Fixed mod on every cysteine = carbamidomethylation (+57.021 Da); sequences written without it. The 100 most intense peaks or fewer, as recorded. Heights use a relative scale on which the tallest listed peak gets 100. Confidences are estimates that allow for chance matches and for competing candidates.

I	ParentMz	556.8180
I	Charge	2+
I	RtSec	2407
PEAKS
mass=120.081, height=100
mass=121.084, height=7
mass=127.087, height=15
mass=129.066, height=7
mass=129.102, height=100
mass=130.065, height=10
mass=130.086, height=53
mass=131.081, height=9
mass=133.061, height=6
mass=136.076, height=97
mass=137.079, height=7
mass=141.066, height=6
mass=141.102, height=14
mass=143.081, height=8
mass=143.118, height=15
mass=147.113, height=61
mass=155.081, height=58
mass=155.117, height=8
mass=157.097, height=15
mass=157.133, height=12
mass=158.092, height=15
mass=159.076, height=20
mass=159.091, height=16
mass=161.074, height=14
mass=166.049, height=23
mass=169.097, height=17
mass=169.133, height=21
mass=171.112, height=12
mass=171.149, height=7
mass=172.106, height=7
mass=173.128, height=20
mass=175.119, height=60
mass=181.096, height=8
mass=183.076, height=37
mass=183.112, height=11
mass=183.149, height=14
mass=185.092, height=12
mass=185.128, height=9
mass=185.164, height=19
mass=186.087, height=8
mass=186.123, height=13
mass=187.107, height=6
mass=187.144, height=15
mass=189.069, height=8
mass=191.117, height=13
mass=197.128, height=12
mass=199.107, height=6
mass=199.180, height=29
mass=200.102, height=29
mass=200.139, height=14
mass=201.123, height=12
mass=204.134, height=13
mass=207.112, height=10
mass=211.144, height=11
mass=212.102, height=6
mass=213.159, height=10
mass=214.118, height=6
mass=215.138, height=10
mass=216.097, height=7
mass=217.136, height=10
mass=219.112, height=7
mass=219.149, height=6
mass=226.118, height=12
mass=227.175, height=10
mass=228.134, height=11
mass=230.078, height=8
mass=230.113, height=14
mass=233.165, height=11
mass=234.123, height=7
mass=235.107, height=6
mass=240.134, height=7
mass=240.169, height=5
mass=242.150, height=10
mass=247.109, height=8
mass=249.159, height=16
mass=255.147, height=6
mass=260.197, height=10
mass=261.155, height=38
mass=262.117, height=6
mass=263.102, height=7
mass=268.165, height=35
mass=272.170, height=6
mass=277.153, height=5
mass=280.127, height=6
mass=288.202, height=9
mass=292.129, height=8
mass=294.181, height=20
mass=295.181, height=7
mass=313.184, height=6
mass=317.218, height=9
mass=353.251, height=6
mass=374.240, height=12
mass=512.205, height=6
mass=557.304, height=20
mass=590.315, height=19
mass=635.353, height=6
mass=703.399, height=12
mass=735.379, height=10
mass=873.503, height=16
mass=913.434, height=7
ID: AAPGLLGSEGIK
Confidence: very likely, 90%
Modifications: none
Molecular formula: C49H85N13O16
Precursor mass error: -2.0 ppm
Bonds covered: 7 of 11
Residues the ladder does not order: G4-L5, G7-E9
Explained peaks:
y1	147.113
y2	260.197
y3	317.218
y6	590.315
y7	703.399
y9	873.503
b2	143.081
b3	240.134
y1-H2O	129.102
y1-NH3	130.086

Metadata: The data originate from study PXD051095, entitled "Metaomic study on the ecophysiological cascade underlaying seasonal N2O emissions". Long-term metaproteomics, resolved with metagenomes, was combined with ex situ kinetic tests to study the ecophysiology of a nitrous oxide (N2O)-emitting wastewater treatment plant community across seasons. The aim was to find the environmental and operational triggers of nitrification imbalance that lead to N2O emissions. Runs are activated sludge biomass samples collected over time. Sample details: organism: wastewater treatment plant microbial community; extract: total protein, tryptic peptides. Enzyme used for proteolysis: trypsin. The peptide ions were fragmented by HCD; the mass spectrometer was Q Exactive Plus.